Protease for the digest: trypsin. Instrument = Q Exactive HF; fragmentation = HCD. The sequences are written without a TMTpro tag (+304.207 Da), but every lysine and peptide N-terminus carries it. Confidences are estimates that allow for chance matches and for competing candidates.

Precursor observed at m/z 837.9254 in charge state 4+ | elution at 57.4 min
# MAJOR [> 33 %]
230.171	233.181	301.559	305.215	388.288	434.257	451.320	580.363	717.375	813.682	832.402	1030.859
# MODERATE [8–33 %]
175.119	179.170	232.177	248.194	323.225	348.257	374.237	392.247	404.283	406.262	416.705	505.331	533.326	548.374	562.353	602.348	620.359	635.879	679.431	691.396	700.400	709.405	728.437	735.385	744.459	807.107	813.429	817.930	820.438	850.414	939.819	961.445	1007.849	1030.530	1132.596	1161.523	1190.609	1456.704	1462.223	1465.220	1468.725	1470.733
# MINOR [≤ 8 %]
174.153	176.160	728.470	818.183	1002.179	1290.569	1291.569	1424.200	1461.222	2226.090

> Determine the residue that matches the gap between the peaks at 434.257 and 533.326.
The spacing of 99.069 matches valine (V), whose residue mass is 99.068.

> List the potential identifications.
- EVS[+79.9663]DDEAEEKEEKEEEK (confidence 99%)

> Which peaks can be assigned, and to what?
whole tag = 305.215, a1 = 406.262, b1 = 434.257, y1 = 451.320, a2 = 505.331, b2 = 533.326, y2-H2O = 562.353, y2 = 580.363, b3-H3PO4 = 602.348, y5(2+) = 635.879, y3-H2O = 691.396, y6(2+) = 700.400, y3 = 709.405, b4-H3PO4 = 717.375, y12(3+) = 807.107, parent-H3PO4(4+) = 813.429, parent-H3PO4(4+)+i = 813.682, y4-H2O = 820.438, b5-H3PO4 = 832.402, b6-H3PO4 = 961.445, b8-H3PO4 = 1161.523, b9-H3PO4 = 1290.569, b9-H3PO4+i = 1291.569

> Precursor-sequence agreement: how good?
The theoretical value, m/z 837.9236, yields a relative error of +2.2 ppm.

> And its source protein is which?
Heat shock protein HSP 90-alpha (Hsp90aa1, P07901), residues 229 to 245.

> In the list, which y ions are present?
y1, y2, y3, y5, y6 and y12.